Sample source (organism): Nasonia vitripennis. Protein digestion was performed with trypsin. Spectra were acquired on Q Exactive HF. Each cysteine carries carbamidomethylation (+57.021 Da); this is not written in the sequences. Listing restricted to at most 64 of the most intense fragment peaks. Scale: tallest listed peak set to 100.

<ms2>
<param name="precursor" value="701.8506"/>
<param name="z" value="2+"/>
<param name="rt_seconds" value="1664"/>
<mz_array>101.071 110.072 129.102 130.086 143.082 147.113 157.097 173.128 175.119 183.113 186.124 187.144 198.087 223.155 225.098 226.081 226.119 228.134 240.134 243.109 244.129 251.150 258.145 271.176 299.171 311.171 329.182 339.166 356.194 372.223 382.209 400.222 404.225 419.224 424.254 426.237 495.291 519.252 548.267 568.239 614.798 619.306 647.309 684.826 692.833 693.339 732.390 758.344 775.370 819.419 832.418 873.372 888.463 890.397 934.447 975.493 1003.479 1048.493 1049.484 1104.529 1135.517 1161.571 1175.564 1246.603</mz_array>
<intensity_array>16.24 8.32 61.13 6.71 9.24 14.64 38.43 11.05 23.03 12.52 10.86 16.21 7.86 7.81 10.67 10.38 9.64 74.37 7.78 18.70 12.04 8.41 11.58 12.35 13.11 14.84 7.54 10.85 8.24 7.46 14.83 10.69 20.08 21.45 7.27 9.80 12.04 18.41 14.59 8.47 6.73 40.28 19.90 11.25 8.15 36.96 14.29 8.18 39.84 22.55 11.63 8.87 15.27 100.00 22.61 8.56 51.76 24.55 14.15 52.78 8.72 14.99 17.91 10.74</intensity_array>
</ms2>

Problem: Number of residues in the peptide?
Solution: 13 residues long.

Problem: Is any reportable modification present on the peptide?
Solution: No, none.

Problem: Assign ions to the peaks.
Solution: y1 175.119; y3 404.225; y4 519.252; y5 647.309; y6 775.370; y7 890.397; y8 1003.479; y9 1104.529; y10 1175.564; y11 1246.603; b2 157.097; b3 228.134; b4 299.171; b5 400.222; y6-NH3 758.344; y7-NH3 873.372; y11-H2O 2+ 614.798; b5-H2O 382.209; b6-H2O 495.291; a2 129.102; a4 271.176; a5 372.223; precursor-NH3 2+ 693.339; internal-AA 143.082; internal-AAT-H2O 226.119; internal-AAT 244.129; imm Q 101.071

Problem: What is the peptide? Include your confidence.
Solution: GVAATIDQQDTQR
Match confidence: 99%

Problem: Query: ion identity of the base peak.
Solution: m/z 890.397 is assigned as y7, that is, the last 7 residues (DQQDTQR), charge 1+.

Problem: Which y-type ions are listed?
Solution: y1, y3, y4, y5, y6, y7, y8, y9, y10 and y11.